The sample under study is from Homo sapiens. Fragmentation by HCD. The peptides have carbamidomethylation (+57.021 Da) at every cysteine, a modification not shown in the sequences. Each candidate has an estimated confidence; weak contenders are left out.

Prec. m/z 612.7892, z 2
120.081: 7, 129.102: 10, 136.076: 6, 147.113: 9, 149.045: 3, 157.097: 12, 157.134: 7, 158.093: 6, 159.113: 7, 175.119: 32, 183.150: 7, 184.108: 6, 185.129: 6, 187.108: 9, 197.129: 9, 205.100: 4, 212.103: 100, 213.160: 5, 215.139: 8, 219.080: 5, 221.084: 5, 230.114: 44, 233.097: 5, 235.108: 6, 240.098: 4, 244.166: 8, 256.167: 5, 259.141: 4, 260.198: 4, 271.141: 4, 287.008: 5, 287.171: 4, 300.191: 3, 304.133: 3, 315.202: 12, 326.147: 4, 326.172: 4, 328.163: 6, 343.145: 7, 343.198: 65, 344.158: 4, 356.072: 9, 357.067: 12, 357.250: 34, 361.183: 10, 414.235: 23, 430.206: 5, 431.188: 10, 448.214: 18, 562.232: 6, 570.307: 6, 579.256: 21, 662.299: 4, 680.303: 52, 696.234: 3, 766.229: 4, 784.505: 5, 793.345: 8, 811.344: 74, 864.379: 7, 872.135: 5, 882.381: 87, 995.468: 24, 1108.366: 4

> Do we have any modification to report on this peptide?
Yes, list carbamylation on the N-terminus.

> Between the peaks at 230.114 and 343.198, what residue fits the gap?
The separation is 113.084, consistent with leucine or isoleucine (L/I) at residue mass 113.084.

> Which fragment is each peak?
157.134 → int(LA-CO)
158.093 → y1-NH3+
175.119 → y1+
185.129 → int(LA)
205.100 → int(MT-CO)
212.103 → b2-H2O+
213.160 → int(VL)
219.080 → int(MS)
230.114 → b2+
233.097 → int(MT)
304.133 → int(AMT)
315.202 → a3+
343.198 → b3+
344.158 → y3-NH3+
361.183 → y3+
414.235 → b4+
430.206 → y4-H2O+
431.188 → y4-NH3+
448.214 → y4+
562.232 → y5-NH3+
579.256 → y5+
662.299 → y6-H2O+
680.303 → y6+
811.344 → y7+
882.381 → y8+
995.468 → y9+

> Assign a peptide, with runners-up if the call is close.
(carb)-SVLAMTMSGER - confident, 99%

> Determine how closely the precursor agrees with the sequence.
Error 0.0 ppm vs. calculated m/z 612.7892.

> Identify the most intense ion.
The identity of the m/z 212.103 peak is b2-H2O+: the first 2 residues (SV), charge 1+ after loss of water.